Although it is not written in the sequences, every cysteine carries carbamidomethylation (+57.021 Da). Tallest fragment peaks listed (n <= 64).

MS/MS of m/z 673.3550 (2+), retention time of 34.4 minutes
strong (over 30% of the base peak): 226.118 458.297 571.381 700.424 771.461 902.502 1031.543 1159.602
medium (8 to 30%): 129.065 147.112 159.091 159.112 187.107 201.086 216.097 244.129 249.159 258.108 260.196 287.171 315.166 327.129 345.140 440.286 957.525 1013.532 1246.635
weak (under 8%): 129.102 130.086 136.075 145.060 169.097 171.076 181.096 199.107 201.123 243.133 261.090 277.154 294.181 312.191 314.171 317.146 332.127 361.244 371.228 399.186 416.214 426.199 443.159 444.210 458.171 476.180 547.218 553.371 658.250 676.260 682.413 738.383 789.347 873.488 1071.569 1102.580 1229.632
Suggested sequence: VSGAEMAELPTIK
Est. probability: 0.99
Theoretical neutral mass: 1344.6959 Da
Error: -0.3 ppm
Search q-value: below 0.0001
Measured neutral mass: 1344.695 Da
Residues whose order the peaks leave open: none
Marked peaks:
129.065 → internal GA
129.102 → y1-H2O
130.086 → y1-NH3
145.060 → internal SG
147.112 → y1
159.112 → a2
169.097 → b2-H2O
181.096 → internal PT-H2O
187.107 → b2
199.107 → internal PT
201.086 → internal AE
216.097 → internal SGA
226.118 → b3-H2O
243.133 → internal EL
244.129 → b3
258.108 → internal GAE
260.196 → y2
261.090 → internal EM
287.171 → a4
294.181 → internal LPT-H2O
312.191 → internal LPT
314.171 → internal AEL
315.166 → b4
332.127 → internal AEM
345.140 → internal SGAE
361.244 → y3
416.214 → a5
426.199 → b5-H2O
440.286 → y4-H2O
444.210 → b5
458.297 → y4
553.371 → y5-H2O
571.381 → y5
682.413 → y6-H2O
700.424 → y6
771.461 → y7
902.502 → y8
1013.532 → y9-H2O
1031.543 → y9
1102.580 → y10
1159.602 → y11
1246.635 → y12

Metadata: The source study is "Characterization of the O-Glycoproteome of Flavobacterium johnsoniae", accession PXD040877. Species of origin: Flavobacterium johnsoniae UW101. Recorded for this sample: strain: UW101; extract: SDS-PAGE gel bands, trypsin digest. Digestion protease: trypsin. The spectra were recorded on Orbitrap Fusion Lumos.